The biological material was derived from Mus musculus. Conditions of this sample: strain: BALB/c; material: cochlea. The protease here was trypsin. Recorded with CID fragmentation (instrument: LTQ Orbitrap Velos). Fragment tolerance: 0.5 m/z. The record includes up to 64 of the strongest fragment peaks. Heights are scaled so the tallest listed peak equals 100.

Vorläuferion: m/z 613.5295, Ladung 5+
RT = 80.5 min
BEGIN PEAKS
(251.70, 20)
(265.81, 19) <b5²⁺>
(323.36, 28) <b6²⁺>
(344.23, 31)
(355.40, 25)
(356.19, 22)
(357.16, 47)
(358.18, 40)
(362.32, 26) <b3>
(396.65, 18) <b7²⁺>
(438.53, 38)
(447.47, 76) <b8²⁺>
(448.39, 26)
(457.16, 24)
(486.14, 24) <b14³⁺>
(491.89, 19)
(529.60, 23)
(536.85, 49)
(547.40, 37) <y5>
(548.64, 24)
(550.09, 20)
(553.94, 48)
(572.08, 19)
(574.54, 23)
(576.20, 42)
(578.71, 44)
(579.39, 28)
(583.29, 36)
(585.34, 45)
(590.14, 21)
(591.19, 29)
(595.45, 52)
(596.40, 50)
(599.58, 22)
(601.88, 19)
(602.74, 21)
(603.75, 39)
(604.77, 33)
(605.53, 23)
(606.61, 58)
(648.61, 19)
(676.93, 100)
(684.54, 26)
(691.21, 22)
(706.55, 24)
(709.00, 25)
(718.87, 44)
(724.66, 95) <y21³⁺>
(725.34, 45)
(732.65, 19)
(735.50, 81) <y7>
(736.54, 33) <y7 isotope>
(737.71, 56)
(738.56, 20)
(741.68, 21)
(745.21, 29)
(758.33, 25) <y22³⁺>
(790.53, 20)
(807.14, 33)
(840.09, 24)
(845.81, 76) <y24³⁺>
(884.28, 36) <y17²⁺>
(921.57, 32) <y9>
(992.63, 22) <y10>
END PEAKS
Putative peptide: SHHPADFTPAVHASLDKFLASVSTVLTSK (confidence 50%); alternatively SHHPADFTPAVHASLDKFIASVSTVLTSK (confidence 50%)
The I/L forms fit the peaks equally well.